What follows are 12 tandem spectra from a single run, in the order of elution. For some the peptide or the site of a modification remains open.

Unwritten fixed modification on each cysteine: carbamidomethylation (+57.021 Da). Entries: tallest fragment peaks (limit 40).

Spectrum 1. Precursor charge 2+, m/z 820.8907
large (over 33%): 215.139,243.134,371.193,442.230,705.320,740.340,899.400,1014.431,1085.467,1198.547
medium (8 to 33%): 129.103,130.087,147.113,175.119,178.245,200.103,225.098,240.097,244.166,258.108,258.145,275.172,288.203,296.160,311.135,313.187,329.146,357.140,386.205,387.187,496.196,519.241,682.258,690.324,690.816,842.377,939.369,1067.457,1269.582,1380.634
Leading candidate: LEQALADGHWDQEK via the M+1 peak (high)
Explained peaks:
- 129.103: y1-H2O+
- 130.087: y1-NH3+
- 147.113: y1+
- 200.103: internal QA
- 215.139: a2+
- 240.097: internal EQ-H2O
- 243.134: b2+
- 258.108: internal EQ
- 258.145: y2-H2O+
- 311.135: internal EQA-H2O
- 313.187: internal QAL
- 329.146: internal EQA
- 371.193: b3+
- 386.205: y3-H2O+
- 387.187: y3-NH3+
- 442.230: b4+
- 496.196: internal DGHW
- 519.241: y4+
- 690.324: y12-H2O++
- 690.816: y12-NH3++
- 705.320: y5+
- 842.377: y6+
- 899.400: y7+
- 1014.431: y8+
- 1067.457: y9-H2O+
- 1085.467: y9+
- 1198.547: y10+
- 1269.582: y11+

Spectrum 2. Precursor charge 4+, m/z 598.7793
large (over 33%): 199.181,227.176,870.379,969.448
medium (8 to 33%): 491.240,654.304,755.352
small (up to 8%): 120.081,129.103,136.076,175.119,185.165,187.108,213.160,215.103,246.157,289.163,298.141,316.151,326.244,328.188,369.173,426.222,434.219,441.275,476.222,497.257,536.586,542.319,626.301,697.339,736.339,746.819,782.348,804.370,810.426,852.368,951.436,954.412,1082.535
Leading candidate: QENRPAGM(+15.99)AYFDNALAEAHGGR via the M+1 peak (fairly high)
Explained peaks:
- 120.081: Imm-F
- 136.076: Imm-Y
- 175.119: y1+
- 289.163: y3+
- 426.222: y4+
- 497.257: y5+
- 626.301: y6+
- 697.339: y7+
- 736.339: b7-NH3+
- 746.819: b13-H2O++
- 810.426: y8+
- 954.412: b9-NH3+

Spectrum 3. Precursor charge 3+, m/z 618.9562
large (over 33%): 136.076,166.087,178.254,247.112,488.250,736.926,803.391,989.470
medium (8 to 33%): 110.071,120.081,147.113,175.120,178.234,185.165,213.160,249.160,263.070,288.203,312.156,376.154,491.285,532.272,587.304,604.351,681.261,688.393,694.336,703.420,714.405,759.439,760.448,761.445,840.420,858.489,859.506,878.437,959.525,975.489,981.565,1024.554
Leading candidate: DNHGQEPPEM(+15.99)VAAAMLK via the M+1 peak (medium)
Explained peaks:
- 110.071: Imm-H
- 147.113: y1+
- 587.304: y11++
- 604.351: y6+
- 681.261: b6+
- 703.420: y7+

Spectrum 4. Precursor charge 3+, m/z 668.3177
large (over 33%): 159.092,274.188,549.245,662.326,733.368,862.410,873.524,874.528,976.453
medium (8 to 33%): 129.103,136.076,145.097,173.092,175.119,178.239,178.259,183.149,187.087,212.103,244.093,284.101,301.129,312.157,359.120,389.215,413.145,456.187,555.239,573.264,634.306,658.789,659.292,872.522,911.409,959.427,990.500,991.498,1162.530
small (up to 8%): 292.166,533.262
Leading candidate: IATEIYGADGVNYTAEADK via the M+2 peak (low) or IATEIYGADGVN(+0.98)YTAEADK via the M+1 peak (very low)
Deamidation and a 13C precursor both add about 1 Da.
Explained peaks (first sequence):
- 129.103: y1-H2O+
- 136.076: Imm-Y
- 533.262: y5+
- 634.306: y6+
- 911.409: y8+

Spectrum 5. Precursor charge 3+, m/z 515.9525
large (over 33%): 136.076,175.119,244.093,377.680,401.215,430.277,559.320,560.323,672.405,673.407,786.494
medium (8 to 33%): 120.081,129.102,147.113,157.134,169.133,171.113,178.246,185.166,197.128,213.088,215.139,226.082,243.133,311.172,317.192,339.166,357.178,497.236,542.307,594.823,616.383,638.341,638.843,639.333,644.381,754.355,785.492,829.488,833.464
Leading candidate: LGVSPDFNVAELKR via the M+1 peak (fairly high)
Explained peaks:
- 120.081: Imm-F
- 171.113: b2+
- 175.119: y1+
- 594.823: y10++
- 616.383: y5+
- 638.341: y11++
- 638.843: y11++ isotope
- 829.488: y7+

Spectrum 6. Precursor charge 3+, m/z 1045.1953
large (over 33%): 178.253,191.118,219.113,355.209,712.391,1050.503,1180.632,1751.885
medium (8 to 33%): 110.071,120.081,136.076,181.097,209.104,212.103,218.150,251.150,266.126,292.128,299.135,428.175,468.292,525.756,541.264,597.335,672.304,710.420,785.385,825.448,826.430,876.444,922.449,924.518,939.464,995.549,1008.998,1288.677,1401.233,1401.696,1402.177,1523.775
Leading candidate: FALPNSEIMIHQPMGGTQGQAVDIEIHAK via the M+1 peak (fairly high)
Explained peaks:
- 110.071: Imm-H
- 120.081: Imm-F
- 191.118: a2+
- 209.104: internal HA
- 212.103: internal PN
- 218.150: y2+
- 219.113: b2+
- 251.150: internal IH
- 266.126: internal HQ
- 299.135: internal PNS
- 355.209: y3+
- 428.175: internal PNSE
- 468.292: y4+
- 541.264: internal PNSEI
- 597.335: y5+
- 672.304: internal PNSEIM
- 710.420: y6+
- 825.448: y7+
- 876.444: y17++
- 924.518: y8+
- 995.549: y9+
- 1008.998: y19++
- 1180.632: y11+
- 1523.775: y15+
- 1751.885: y17+

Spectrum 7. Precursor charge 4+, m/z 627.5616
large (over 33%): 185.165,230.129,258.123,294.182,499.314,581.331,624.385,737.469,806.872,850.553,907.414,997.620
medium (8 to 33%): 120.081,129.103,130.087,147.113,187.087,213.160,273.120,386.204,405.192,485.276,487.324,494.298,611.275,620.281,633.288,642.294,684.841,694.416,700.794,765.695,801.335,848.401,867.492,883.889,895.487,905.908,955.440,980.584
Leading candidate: LVSGQLVDSSGTTITDSNISTVFK and a calcium ion in place of two protons (+37.947 Da), position not fixed by the fragments (low)
Explained peaks:
- 120.081: Imm-F
- 129.103: y1-H2O+
- 130.087: y1-NH3+
- 147.113: y1+
- 185.165: a2+
- 213.160: b2+
- 273.120: internal SGQ
- 294.182: y2+
- 386.204: internal SGQL
- 485.276: b5+
- 494.298: y4+
- 581.331: y5+
- 694.416: y6+
- 895.487: y8+
- 905.908: y17++
- 955.440: y18++

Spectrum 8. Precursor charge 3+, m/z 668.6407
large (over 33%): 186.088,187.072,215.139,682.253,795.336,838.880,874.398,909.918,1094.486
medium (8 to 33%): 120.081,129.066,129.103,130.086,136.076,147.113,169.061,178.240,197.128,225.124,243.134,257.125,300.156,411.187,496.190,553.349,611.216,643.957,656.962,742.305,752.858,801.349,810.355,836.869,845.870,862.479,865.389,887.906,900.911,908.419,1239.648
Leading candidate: GQAAGDLMITESAAEVFQK with a calcium ion in place of two protons (+37.947 Da); the site is not settled (low)
Explained peaks:
- 120.081: Imm-F
- 129.066: internal AG
- 129.103: y1-H2O+
- 130.086: y1-NH3+
- 147.113: y1+
- 169.061: b2-NH3+
- 186.088: b2+
- 197.128: internal IT-H2O
- 215.139: internal IT
- 257.125: b3+
- 742.305: y6-NH3+
- 752.858: y13++
- 838.880: y15++
- 865.389: y16-H2O++
- 874.398: y16++
- 900.911: y17-H2O++
- 909.918: y17++

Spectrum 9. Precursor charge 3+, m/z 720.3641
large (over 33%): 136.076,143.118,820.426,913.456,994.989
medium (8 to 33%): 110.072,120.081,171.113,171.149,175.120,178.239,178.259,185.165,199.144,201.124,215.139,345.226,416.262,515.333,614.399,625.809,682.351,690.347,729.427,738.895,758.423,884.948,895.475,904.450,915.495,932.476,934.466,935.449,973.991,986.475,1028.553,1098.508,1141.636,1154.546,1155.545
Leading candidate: GIYGEYLINAQGEDVVAGIR with a sodium ion in place of a proton (+21.982 Da) (unlocalised) (fairly high)
Explained peaks:
- 136.076: Imm-Y
- 143.118: a2+
- 171.113: b2+
- 171.149: internal VV-CO
- 175.120: y1+
- 199.144: internal VV
- 345.226: y3+
- 416.262: y4+
- 515.333: y5+
- 614.399: y6+
- 625.809: y12++
- 682.351: y13++
- 729.427: y7+
- 738.895: y14++
- 820.426: y15++
- 884.948: y16++
- 904.450: y17-H2O++
- 913.456: y17++
- 986.475: y18-NH3++
- 994.989: y18++

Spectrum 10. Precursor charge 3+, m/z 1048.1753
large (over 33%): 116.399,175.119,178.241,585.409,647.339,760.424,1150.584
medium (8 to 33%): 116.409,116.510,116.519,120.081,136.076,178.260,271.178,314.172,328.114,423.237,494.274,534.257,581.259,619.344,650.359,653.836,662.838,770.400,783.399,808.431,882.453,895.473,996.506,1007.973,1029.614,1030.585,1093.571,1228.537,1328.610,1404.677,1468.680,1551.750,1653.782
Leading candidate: IPDDLGTAVNVQTMAFGNM(+15.99)GPTSGTGVAFTR via the M+1 peak (medium) or IPDDLGTAVNVQTM(+15.99)AFGNMGPTSGTGVAFTR via the M+1 peak (very low)
The fragments leave the site open.
Explained peaks (first sequence):
- 120.081: Imm-F
- 175.119: y1+
- 328.114: internal PDD
- 423.237: y3+
- 494.274: y4+
- 650.359: y6+
- 783.399: b8+
- 808.431: y8+
- 882.453: b9+
- 895.473: y9+
- 996.506: b10+
- 1093.571: y11+
- 1150.584: y12+
- 1468.680: y15+
- 1551.750: y16-CH4SO+

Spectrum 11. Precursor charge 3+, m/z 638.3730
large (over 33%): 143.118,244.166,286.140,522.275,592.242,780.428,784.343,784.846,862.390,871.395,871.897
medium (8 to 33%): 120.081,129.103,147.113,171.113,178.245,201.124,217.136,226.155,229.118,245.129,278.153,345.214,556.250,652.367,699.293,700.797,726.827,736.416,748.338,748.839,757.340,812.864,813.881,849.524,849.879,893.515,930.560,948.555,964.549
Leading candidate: APILEGAQLAVLTIPFMK via the M+1 peak (fairly high)
Explained peaks:
- 120.081: Imm-F
- 129.103: y1-H2O+
- 147.113: y1+
- 278.153: y2+
- 522.275: y4+
- 652.367: b7+
- 736.416: y6+
- 780.428: b8+
- 893.515: b9+
- 930.560: y8-H2O+
- 948.555: y8+
- 964.549: b10+

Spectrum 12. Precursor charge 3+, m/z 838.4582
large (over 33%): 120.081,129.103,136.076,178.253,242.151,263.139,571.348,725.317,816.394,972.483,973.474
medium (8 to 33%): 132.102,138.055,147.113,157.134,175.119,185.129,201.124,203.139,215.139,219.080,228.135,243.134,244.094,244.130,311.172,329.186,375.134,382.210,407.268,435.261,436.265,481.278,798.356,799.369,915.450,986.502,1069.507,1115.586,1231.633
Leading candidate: AAVASVAAATQLNLVLM(+15.99)ADDPDVLK via the M+1 peak (low)
Explained peaks:
- 129.103: y1-H2O+
- 147.113: y1+
- 242.151: b3+
- 382.210: b5-H2O+
- 481.278: b6-H2O+
- 571.348: y5+
- 1231.633: y11+

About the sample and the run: The sample derives from Moorella thermoacetica ATCC 39073. Conditions of this sample: strain: ATCC 39073. Proteolysis: trypsin. Data were collected with HCD fragmentation on Orbitrap Fusion Lumos.